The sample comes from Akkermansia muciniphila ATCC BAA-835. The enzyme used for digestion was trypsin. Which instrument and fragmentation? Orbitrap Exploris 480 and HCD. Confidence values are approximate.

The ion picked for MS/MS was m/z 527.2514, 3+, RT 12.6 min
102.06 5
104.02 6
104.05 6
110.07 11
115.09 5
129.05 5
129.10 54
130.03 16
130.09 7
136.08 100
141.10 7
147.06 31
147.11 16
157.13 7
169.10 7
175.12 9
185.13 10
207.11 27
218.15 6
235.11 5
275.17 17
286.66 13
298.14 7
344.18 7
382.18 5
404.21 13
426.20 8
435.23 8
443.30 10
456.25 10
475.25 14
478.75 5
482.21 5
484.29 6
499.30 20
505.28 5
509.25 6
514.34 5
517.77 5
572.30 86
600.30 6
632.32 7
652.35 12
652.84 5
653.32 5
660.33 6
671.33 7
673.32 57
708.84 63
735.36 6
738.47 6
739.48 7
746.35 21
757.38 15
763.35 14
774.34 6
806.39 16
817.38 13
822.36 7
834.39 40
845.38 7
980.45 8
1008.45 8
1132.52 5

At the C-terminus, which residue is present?
K, lysine.

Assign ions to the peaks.
Imm-E (102.06); Imm-M (104.05); y1-18 (129.10); y1-17 (130.09); Imm-Y (136.08); int(PA-28) (141.10); y1 (147.11); int(PA) (169.10); a2 (207.11); y2 (218.15); b2 (235.11); y3 (275.17); y6^2 (286.66); int(PAE) (298.14); b7^2 (382.18); y4 (404.21); int(PAEGA) (426.20); y5 (475.25); y6 (572.30); b6 (632.32); y13^2 (673.32); y14^2 (708.84); y7 (746.35); b7 (763.35); y8 (817.38); b8 (834.39); b9 (1008.45); y11 (1132.52)

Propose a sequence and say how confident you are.
YAGRPSMAC(pam)PAEGAK, 90%

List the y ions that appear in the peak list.
y1, y2, y3, y4, y5, y6, y7, y8, y11, y13 and y14.

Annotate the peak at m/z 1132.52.
m/z 1132.52 is y11: the last 11 residues (PSMACPAEGAK), charge 1+.